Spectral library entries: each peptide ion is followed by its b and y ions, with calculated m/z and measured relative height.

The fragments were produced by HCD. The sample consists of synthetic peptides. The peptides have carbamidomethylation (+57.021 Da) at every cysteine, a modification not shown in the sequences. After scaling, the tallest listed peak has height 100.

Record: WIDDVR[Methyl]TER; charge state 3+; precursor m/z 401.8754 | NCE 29
175.119,11% <y1>;
288.167,2% <y4^2+>;
300.171,1% <b2>;
337.701,100% <y5^2+>;
395.214,25% <y6^2+>;
400.208,2% <b6^2+>;
405.209,5% <y3>;
452.728,35% <y7^2+>;
509.270,61% <y8^2+>;
575.326,2% <y4>

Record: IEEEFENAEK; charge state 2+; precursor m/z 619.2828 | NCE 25
147.113,8% <y1>;
243.134,67% <b2>;
276.155,5% <y2>;
347.193,2% <y3>;
369.177,2% <y6^2+>;
372.177,10% <b3>;
461.235,8% <y4>;
498.219,3% <y8^2+>;
501.219,6% <b4>;
562.741,3% <y9^2+>;
590.278,12% <y5>;
648.288,2% <b5>;
737.346,23% <y6>;
866.389,24% <y7>;
962.410,1% <b8>;
995.432,100% <y8>;
1091.453,2% <b9>;
1124.474,29% <y9>

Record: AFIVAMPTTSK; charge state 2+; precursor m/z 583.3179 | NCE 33
147.113,3% <y1>;
219.113,96% <b2>;
234.145,4% <y2>;
332.197,43% <b3>;
335.193,14% <y3>;
431.265,6% <b4>;
436.240,5% <y4>;
502.302,3% <b5>;
533.293,100% <y5>;
664.333,38% <y6>;
735.371,88% <y7>;
834.439,70% <y8>;
947.523,22% <y9>

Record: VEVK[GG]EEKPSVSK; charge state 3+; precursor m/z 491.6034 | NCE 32
147.113,17% <y1>;
229.118,69% <b2>;
234.145,41% <y2>;
259.153,8% <y5^2+>;
323.200,2% <y6^2+>;
328.187,3% <b3>;
333.213,7% <y3>;
387.721,2% <y7^2+>;
420.245,8% <y4>;
452.243,2% <y8^2+>;
517.298,71% <y5>;
527.282,1% <b8^2+>;
570.325,1% <b4>;
570.798,1% <b9^2+>;
573.312,76% <y9^2+>;
622.846,100% <y10^2+>;
645.393,13% <y6>;
687.367,42% <y11^2+>;
699.367,1% <b5>;
774.436,14% <y7>;
828.410,1% <b6>;
903.478,31% <y8>;
1140.589,2% <b9>;
1145.616,5% <y9>

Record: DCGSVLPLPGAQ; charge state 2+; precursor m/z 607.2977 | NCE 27
147.076,54% <y1>;
218.114,5% <y2>;
275.135,2% <y3>;
276.065,4% <b2>;
333.086,2% <b3>;
372.188,100% <y4>;
420.118,4% <b4>;
485.272,4% <y5>;
519.187,7% <b5>;
582.325,28% <y6>;
632.271,19% <b6>;
695.409,13% <y7>;
842.408,12% <b8>;
938.531,1% <y10>;
996.482,1% <b10>

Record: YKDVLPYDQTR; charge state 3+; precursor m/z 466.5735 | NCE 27
175.119,4% <y1>;
276.167,6% <y2>;
292.166,5% <b2>;
310.176,2% <b5^2+>;
358.703,5% <b6^2+>;
390.188,100% <y6^2+>;
404.225,27% <y3>;
407.193,8% <b3>;
446.730,2% <y7^2+>;
506.261,30% <b4>;
519.252,82% <y4>;
617.825,1% <y10^2+>;
619.345,35% <b5>;
682.315,68% <y5>;
716.398,9% <b6>;
779.368,93% <y6>

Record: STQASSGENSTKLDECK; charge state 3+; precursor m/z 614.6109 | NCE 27
147.113,2% <y1>;
189.087,16% <b2>;
307.143,9% <y2>;
317.146,7% <b3>;
388.183,8% <b4>;
436.186,5% <y3>;
475.215,2% <b5>;
490.740,1% <y8^2+>;
547.761,5% <y9^2+>;
551.213,4% <y4>;
612.282,3% <y10^2+>;
640.793,24% <y11^2+>;
664.297,5% <y5>;
684.309,32% <y12^2+>;
727.825,76% <y13^2+>;
763.344,100% <y14^2+>;
792.392,2% <y6>;
827.373,42% <y15^2+>;
893.440,1% <y7>;
980.472,3% <y8>;
1094.515,2% <y9>